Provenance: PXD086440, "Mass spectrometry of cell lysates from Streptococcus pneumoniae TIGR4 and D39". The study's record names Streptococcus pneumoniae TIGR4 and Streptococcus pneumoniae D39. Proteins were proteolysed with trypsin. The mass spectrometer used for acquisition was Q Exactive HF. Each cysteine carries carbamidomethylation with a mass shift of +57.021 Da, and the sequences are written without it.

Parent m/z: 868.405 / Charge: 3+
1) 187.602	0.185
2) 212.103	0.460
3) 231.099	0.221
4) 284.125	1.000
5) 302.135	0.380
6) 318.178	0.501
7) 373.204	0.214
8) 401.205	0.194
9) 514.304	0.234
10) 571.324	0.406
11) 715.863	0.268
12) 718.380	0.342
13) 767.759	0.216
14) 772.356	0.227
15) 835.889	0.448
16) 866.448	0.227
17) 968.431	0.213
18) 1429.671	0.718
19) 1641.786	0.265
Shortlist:
#1 ATEVADFDNPNPAMQHFFGPVGNK (good, 90%)
Monoisotopic mass: 2602.1911 Da
Protein match: Immunoglobulin A1 protease (iga, Q97QP7)
Position in protein: 1589-1612
Species: Streptococcus pneumoniae
Neutral mass: 2602.193 Da
Stretches of unproven order: A1-E3, A5-F17, P20-V21, G22-K24
Ion assignments:
284.125,b3-18
318.178,y3
212.103,int(NP)
571.324,y6
302.135,b3
718.380,y7
514.304,y5
231.099,int(TE)
401.205,b4